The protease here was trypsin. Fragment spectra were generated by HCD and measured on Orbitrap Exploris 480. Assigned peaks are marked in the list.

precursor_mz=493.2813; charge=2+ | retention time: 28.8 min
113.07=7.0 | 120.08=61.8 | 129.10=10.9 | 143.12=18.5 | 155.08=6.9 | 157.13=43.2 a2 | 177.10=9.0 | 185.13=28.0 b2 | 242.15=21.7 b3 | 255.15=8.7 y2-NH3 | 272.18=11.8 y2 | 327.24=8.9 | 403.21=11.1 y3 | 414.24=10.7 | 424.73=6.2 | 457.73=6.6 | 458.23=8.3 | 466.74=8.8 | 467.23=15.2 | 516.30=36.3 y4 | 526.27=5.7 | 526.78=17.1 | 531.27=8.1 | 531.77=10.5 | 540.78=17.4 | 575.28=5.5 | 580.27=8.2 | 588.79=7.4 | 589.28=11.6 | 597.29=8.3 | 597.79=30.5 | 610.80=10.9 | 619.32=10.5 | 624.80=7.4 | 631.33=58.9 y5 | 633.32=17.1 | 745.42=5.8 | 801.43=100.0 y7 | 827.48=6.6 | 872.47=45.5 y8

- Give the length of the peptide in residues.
  Residue count: 9.

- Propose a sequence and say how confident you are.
  LAGIDLMPR (near certain, 99%)

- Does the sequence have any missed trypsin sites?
  The peptide contains none.